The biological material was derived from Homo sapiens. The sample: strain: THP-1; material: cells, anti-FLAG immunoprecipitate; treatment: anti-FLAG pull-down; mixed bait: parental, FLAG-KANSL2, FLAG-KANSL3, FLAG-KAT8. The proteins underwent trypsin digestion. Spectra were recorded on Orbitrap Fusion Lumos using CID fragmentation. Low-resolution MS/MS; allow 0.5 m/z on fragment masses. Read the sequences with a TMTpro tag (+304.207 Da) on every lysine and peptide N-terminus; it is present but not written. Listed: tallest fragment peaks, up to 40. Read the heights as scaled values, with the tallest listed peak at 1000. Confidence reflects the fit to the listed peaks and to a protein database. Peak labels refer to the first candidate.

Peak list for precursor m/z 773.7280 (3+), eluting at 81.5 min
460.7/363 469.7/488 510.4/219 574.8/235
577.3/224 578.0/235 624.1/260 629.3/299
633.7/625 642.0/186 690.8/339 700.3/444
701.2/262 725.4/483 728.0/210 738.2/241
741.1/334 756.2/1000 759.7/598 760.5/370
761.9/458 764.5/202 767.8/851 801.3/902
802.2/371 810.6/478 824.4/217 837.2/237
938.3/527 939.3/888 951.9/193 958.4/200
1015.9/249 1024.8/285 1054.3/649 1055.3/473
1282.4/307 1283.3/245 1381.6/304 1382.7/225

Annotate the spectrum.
{"y5": 629.3, "y6": 700.3, "y7": 801.3, "y8": 938.3, "y8^2": 469.7, "y11^2": 633.7, "y12^2": 690.8, "b2": 578.0, "b3": 725.4, "b4": 824.4, "b5": 939.3, "b6": 1054.3, "b7^2": 577.3, "b8": 1282.4, "b8^2": 642.0, "b9": 1381.6, "b10^2": 759.7, "b11^2": 810.6, "b15^2": 1024.8, "y9-H2O^2": 510.4, "y10-H2O^2": 574.8, "y11-H2O^2": 624.1, "y12^3 or y8-H2O^2": 460.7, "b12-H2O^2 or b12-NH3^2": 837.2, "b14-NH3^2 or b14-H2O^2": 951.9, "b15-NH3^2 or b15-H2O^2": 1015.9, "precursor-H2O^3": 767.8, "y6 iso1": 701.2, "y7 iso1": 802.2, "b6 iso1": 1055.3, "b8 iso1": 1283.3, "b9 iso1": 1382.7}

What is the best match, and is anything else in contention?
SWFVDDVEVHTAQTQPR
Confidence: 99%

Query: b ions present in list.
b2, b3, b4, b5, b6, b7, b8, b9, b10, b11 and b15.

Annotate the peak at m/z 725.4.
The ion observed at m/z 725.4 is b3. It represents the first 3 residues (SWF), charge 1+.

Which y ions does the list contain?
y5, y6, y7, y8, y11 and y12.